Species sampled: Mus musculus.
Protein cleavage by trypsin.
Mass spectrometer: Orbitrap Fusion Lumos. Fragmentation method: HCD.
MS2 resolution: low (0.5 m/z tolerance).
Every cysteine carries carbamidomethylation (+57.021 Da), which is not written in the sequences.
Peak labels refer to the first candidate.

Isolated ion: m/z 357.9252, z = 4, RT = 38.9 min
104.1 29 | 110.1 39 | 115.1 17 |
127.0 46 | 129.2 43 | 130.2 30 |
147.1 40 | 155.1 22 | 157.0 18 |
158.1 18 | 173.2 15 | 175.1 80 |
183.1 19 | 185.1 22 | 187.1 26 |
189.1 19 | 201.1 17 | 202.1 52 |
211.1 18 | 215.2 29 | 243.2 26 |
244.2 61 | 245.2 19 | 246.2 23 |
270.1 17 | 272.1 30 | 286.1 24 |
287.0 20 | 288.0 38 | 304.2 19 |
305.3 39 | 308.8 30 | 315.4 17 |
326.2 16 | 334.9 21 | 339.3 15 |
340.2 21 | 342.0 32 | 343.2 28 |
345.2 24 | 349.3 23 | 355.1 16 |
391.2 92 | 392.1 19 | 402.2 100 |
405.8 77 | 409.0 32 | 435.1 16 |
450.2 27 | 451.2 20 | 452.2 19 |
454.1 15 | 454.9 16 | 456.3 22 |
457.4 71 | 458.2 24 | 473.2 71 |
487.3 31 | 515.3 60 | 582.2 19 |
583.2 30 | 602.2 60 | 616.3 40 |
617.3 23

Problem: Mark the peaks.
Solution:
mz,ion
175.1,y1 +R
304.2,y2 +E
391.2,y3 +S
155.1,b2 +GP
405.8,b8++
454.1,b9++ +P
127.0,a2
104.1,Imm-M
110.1,Imm-H
392.1,y3 iso1

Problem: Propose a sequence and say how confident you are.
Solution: GPPNHHLGPMSER (confidence 99%)

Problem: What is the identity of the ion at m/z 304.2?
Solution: m/z: 304.2 | Ion: y2 | Description: the last 2 residues (ER), charge 1+

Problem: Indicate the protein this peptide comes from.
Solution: pre-mRNA 3' end processing protein WDR33 (Wdr33, Q8K4P0), residues 955 to 967.